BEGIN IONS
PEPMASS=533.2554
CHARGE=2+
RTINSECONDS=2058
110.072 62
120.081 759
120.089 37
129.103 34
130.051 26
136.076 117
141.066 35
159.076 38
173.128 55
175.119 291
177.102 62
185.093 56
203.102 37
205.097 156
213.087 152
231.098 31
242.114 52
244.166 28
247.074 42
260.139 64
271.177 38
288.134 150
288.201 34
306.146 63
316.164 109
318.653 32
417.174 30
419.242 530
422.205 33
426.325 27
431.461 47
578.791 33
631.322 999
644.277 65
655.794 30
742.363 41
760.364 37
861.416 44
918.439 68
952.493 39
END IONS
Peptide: FGTEPDMIR
Chance of being right: 99%
Mods: none
Formula: C46H72N12O15S
Theoretical neutral mass: 1064.4961 Da
Precursor error: +0.2 ppm
Intensity explained: 84%
Observed mass: 1064.496 Da
Residues the ladder does not order: P5-D6
Peak labels: 120.081 -> immonium F; 141.066 -> internal GT-H2O; 159.076 -> internal GT; 175.119 -> y1; 177.102 -> a2; 185.093 -> internal PD-CO; 203.102 -> internal TE-CO; 205.097 -> b2; 213.087 -> internal PD; 231.098 -> internal TE; 247.074 -> internal DM; 271.177 -> y2-NH3; 288.134 -> b3-H2O; 288.201 -> y2; 306.146 -> b3; 316.164 -> y5(2+); 417.174 -> b4-H2O; 419.242 -> y3; 422.205 -> y7-H2O(2+); 631.322 -> y5; 742.363 -> y6-H2O; 760.364 -> y6; 861.416 -> y7; 918.439 -> y8

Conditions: The sample comes from Homo sapiens. Frag. method: HCD.